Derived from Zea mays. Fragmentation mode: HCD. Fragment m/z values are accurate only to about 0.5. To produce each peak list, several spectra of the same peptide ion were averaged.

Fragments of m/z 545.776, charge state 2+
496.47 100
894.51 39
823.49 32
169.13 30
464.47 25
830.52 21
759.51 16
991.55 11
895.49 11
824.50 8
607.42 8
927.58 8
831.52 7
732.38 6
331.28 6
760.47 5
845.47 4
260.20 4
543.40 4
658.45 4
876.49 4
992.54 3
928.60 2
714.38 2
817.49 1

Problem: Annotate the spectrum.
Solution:
a(2): 169.13
y(2): 260.20
y(3): 331.28
y(9)^2: 496.47
y(5): 607.42
a(7): 732.38
y(7): 823.49
y(7) iso1: 824.50
y(8)-H2O: 876.49
y(8): 894.51
y(8) iso1: 895.49
b(9)-NH3: 927.58
b(9)-NH3 iso1: 928.60
y(9): 991.55
y(9) iso1: 992.54

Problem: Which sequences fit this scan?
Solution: VPATDM(ox)EALK [99%]

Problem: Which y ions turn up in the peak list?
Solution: y2, y3, y5, y7, y8 and y9.

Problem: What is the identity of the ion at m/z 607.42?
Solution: You are looking at y(5) at m/z 607.42, which corresponds to the last 5 residues (MEALK), charge 1+.

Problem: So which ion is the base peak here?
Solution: The peak at m/z 496.47 comes from y(9)^2, that is, the last 9 residues (PATDMEALK), charge 2+.